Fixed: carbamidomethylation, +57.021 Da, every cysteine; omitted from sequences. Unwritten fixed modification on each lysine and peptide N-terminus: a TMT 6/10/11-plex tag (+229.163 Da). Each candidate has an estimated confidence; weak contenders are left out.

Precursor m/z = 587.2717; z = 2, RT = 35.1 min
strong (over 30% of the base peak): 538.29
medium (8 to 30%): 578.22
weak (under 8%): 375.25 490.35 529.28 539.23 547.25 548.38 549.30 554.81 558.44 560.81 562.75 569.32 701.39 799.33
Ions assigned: y3 at 375.25; b5 at 799.33; b5-H3PO4 at 701.39; prec-H3PO4^2 at 538.29; prec-H2O^2 at 578.22
Call: SAS[Phospho]EDSIR
Assignment confidence: 0.45
Competing matches: S[Phospho]ASEDSIR (0.45)
Too few site-determining ions to place the modification firmly.
Species: Mus musculus; Measured neutral mass: 1172.529 Da

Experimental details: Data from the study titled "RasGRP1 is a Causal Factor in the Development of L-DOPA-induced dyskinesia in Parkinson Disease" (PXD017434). The sample is from Mus musculus. The study asks how striatal RasGRP1 contributes to L-DOPA-induced dyskinesia in a 6-hydroxydopamine lesioned mouse model of Parkinson disease. Striatum from wild type and RasGRP1 knockout mice treated with L-DOPA was analysed by TMT-labelled phosphoproteomics, with both genotypes multiplexed in each plex. Conditions of this sample: material: striatum; treatment: L-DOPA; extract: phosphopeptide enrichment (Fe-NTA). Digestion was done with trypsin. Peptides were fragmented with CID and the spectra were recorded on Orbitrap Fusion. Fragment tolerance: 0.5 m/z.